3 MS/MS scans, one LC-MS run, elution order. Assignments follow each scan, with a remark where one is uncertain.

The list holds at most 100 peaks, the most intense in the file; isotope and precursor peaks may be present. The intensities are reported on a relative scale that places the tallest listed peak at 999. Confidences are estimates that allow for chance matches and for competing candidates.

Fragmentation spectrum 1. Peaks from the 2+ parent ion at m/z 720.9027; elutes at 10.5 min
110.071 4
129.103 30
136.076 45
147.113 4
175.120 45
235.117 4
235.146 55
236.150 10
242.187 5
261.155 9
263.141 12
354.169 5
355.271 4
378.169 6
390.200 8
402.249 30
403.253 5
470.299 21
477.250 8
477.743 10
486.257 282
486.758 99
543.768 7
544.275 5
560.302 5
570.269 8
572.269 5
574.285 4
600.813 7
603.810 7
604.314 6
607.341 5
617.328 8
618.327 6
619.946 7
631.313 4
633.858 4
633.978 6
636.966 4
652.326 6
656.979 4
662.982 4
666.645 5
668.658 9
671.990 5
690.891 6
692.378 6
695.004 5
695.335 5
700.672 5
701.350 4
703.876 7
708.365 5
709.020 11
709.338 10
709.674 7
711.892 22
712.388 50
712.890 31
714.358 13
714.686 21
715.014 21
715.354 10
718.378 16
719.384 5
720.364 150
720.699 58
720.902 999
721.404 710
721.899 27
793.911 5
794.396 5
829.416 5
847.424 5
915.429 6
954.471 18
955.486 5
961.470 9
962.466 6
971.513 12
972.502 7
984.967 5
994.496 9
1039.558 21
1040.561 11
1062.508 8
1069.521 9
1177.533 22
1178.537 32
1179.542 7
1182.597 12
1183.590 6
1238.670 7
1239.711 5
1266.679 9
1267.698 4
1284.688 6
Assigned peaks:
ion	m/z
y1	175.12
y3	402.25
y5	631.31
y8	971.51
y8^2+	486.26
y9^2+	543.77
b2	242.19
b3	355.27
b4	470.30
b9	1039.56
b11	1266.68
y8-NH3	954.47
y8-H2O^2+	477.25
y8-NH3^2+	477.74
y9-NH3	1069.52
y10-NH3	1182.60
precursor-H2O^2+	711.89
precursor-NH3^2+	712.39
precursor^2+	720.90
internal PSRND	570.27
y3 iso1	403.25
y8^2+ iso1	486.76
y9^2+ iso1	544.28
precursor-NH3^2+ iso1	712.89
precursor^2+ iso1	721.40
precursor^2+ iso2	721.90
b9 iso1	1040.56
y10-NH3 iso1	1183.59
Suggested sequence: IKLDPSRNDNLR
ID confidence: confident
Apparently also in the isolation window: YVDTNETGGIENK, 2+, precursor 720.34. Ions: y1 147.11, y2 261.16, b2 263.14, b3 378.17, y3 390.20, y6 617.33, y7 718.38, y8 847.42, y10 1062.51, y11 1177.53

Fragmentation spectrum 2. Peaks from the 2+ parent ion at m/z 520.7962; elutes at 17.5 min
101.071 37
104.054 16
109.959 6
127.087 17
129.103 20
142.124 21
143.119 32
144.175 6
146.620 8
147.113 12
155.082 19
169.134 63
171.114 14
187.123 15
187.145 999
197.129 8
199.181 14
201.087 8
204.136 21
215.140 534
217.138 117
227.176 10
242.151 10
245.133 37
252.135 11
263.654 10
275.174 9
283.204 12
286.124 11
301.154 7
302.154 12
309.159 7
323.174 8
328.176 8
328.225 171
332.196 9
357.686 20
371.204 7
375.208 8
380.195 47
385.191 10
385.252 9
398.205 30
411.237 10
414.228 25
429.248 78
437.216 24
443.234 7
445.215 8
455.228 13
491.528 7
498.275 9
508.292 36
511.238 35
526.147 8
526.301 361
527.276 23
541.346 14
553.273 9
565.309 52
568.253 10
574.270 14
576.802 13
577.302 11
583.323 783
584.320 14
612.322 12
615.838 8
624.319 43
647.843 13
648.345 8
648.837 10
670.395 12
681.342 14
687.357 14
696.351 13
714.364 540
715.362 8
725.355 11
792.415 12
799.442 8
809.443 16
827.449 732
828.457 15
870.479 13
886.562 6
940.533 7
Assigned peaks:
ion	m/z
y3	385.25
y5	541.35
y6	670.40
y7	799.44
y8	870.48
b2	171.11
b3	242.15
a2	143.12
Suggested sequence: GLAEEGVPIR
ID confidence: probable
Apparently also in the isolation window: TILMGPPGAGK, 2+, precursor 521.29. Ions: y1 147.11, y2 204.14, b2 215.14, b3 328.23, y5 429.25, y6 526.30, y7 583.32, y8 714.36, y9 827.45, y10 940.53

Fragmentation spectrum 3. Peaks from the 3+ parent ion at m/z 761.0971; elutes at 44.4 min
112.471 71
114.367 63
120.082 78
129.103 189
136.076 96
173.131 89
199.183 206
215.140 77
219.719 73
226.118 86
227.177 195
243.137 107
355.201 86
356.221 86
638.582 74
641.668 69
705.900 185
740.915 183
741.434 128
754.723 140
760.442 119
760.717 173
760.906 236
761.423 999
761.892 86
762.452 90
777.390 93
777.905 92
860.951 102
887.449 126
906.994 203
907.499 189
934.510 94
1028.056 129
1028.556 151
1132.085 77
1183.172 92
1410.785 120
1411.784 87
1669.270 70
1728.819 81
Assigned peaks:
ion	m/z
y12	1410.79
y12^2+	705.90
y16^2+	906.99
y18^2+	1028.06
b2	227.18
b3	356.22
y1-H2O	129.10
a2	199.18
y16^2+ iso1	907.50
y18^2+ iso1	1028.56
y12 iso1	1411.78
Suggested sequence: LLELSSDLPIVLEVVDRNEK
ID confidence: possible

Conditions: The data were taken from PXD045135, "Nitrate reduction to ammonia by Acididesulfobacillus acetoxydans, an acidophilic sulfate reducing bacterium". Sample: Acididesulfobacillus acetoxydans. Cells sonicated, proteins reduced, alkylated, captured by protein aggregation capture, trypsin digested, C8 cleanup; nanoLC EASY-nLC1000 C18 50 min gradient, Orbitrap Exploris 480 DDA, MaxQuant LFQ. Proteins were cut into peptides with trypsin. MS2 spectra: HCD, acquired on Orbitrap Exploris 480.